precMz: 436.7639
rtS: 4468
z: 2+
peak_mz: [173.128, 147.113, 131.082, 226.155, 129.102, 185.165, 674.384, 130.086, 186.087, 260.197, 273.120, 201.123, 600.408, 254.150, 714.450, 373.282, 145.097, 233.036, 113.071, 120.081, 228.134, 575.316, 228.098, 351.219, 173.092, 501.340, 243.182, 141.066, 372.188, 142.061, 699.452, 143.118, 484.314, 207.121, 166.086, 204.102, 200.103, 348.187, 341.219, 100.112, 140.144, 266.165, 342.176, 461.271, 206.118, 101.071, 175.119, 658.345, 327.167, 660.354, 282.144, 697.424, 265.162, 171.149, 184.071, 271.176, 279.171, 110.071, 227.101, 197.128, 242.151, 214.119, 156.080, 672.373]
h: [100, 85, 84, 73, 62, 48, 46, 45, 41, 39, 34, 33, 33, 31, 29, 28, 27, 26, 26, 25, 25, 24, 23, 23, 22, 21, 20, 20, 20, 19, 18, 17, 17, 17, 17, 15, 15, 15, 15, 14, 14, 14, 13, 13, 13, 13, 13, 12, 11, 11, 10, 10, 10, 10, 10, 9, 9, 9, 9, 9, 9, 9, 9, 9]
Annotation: 147.113 y1 +K, 260.197 y2 +L, 373.282 y3 +L, 501.340 y4 +Q, 600.408 y5 +V, 714.450 y6 +N, 273.120 b2 +[Carbamidomethyl]-TN, 372.188 b3 +V, 129.102 y1-18, 130.086 y1-17, 484.314 y4-17, 697.424 y6-17, 131.082 a1, 341.219 internal VQL, 342.176 internal NVQ, 101.071 imm. Q
Call: [Carbamidomethyl]-TNVQLLK, fairly confident, 90%
PTMs: carbamidomethylation on the N-terminus
Theoretical neutral mass: 871.5127 Da
Error: +0.6 ppm
Cleavages seen: 6 of 6
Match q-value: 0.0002
Taxon: Homo sapiens
Neutral mass: 871.513 Da
Stretches of unproven order: none

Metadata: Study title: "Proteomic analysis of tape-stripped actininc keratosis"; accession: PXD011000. The sample material stems from Homo sapiens. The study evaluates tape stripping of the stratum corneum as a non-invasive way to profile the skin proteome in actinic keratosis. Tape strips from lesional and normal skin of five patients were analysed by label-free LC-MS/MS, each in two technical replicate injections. Experimental condition: material: skin stratum corneum (tape strip); clinical group: actinic keratosis lesion. The digestion used trypsin. The measurements used Q Exactive as the mass spectrometer and HCD for fragmentation.